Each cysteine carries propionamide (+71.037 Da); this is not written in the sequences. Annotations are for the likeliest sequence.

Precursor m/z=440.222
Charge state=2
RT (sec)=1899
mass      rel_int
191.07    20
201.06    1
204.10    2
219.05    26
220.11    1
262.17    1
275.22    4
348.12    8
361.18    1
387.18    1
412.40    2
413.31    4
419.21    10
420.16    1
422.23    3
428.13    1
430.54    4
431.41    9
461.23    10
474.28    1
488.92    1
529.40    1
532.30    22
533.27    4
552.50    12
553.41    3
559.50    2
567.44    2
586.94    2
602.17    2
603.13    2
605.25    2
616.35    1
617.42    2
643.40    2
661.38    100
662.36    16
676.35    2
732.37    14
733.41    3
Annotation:
mz,ion
204.10,y2
275.22,y3
461.23,y4
532.30,y5
661.38,y6
732.37,y7
219.05,b2
348.12,b3
419.21,b4
605.25,b5
676.35,b6
191.07,a2
431.41,p-H2O(2+)
420.16,b4 13C
533.27,y5 13C
662.36,y6 13C
Putative peptide: FAEAWAGK
Conf.: confident
Not ruled out: -
PTMs: none; Elemental formula: C42H58N10O11; Explained intensity: 81%; Backbone bonds with an ion: 6 of 7; Observed mass: 878.429 Da; Stretches of unproven order: G7-K8

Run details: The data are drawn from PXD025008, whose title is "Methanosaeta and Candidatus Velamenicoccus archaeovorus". Metaproteomics of a methanogenic limonene-degrading enrichment culture containing Methanosaeta and the Omnitrophica (OP3) epibiont Candidatus Velamenicoccus archaeovorus, to study its predatory metabolism. Two replicate cultures were split by differential centrifugation into three cell fractions (10kS cells, 100S aggregates, 100S cells), each separated by SDS-PAGE into 10 gel slices. Experimental condition: run type: fraction series; organism: Methanosaeta and Candidatus Velamenicoccus archaeovorus (enrichment culture); material: cells; medium: methanogenic medium with limonene as carbon source; fraction: gel slice 02. Enzyme used for proteolysis: trypsin. Mass spectrometer: LTQ Orbitrap Velos. Fragmentation method: CID. Fragment m/z values are accurate only to about 0.5.